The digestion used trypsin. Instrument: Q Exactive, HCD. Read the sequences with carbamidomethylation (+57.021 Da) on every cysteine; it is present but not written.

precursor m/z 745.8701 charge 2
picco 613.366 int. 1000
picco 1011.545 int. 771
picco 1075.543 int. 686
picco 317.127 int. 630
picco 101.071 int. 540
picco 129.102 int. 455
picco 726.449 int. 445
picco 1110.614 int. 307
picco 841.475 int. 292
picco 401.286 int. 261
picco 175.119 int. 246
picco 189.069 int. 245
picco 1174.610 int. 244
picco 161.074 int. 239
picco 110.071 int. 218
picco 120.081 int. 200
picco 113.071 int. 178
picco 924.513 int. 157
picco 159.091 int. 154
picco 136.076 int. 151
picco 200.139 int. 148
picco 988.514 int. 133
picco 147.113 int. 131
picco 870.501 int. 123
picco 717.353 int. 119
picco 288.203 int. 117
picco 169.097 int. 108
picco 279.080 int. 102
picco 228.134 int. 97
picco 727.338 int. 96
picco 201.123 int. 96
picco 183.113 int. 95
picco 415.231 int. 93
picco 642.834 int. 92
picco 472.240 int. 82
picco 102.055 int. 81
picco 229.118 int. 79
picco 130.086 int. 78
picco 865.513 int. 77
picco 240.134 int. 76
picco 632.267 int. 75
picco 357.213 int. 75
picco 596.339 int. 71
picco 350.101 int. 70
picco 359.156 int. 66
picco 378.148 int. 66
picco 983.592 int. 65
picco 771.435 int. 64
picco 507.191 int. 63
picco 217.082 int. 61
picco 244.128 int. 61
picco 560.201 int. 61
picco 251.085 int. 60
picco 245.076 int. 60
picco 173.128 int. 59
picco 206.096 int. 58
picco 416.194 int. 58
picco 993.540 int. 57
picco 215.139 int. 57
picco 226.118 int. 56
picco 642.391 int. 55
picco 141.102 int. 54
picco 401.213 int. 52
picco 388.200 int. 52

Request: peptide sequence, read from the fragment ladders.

The precursor ion at m/z 745.8701 carries charge 2+, so its neutral mass is 1489.726 Da.

Starting from water plus a proton (19.018), the y series reads from the C-terminus:
y1 175.119: +156.101 = R
y2 288.203: +113.084 = L/I
y3 401.286: +113.083 = L/I
y5 613.366: +212.080 = a gap, perhaps D + P
y6 726.449: +113.083 = L/I
y7 841.475: +115.026 = D
y8 988.514: +147.039 = M(+15.99)
y9 1075.543: +87.029 = S
y10 1174.610: +99.067 = V
Spacing between the final y ion and MH+: 316.12 = a gap, perhaps C(+57.02) + R

Reading from the N-terminal end, the b series starts at a proton (1.007):
b2 189.069: +188.062 = a gap, perhaps G + M, or S + T
b3 317.127: +128.058 = Q
b4 416.194: +99.067 = V

Combined: [188.062 Da]QVSM(+15.99)DL[212.080 Da]LLR. These steps give only the mass of each gap. Any L could be I.

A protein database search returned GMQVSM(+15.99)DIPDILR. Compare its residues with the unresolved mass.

- GM: calculated 188.062, observed 188.062
- PD: calculated 212.080, observed 212.080
Whole peptide: calculated 1489.727 Da, measured 1489.726.

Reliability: firm
Peak assignments:
y5: 613.366
y9-CH4SO: 1011.545
y9: 1075.543
b3: 317.127
immonium Q: 101.071
y6: 726.449
y10-CH4SO: 1110.614
y7: 841.475
y3: 401.286
y1: 175.119
b2: 189.069
y10: 1174.610
a2: 161.074
y8-CH4SO: 924.513
int QV-CO: 200.139
y8: 988.514
y12++: 717.353
y2: 288.203
int QV: 228.134
int DI-CO: 201.123
y11-H2O++: 642.834
int DI: 229.118
y5-NH3: 596.339
int SM(+15.99)D: 350.101
b4: 416.194
a4: 388.200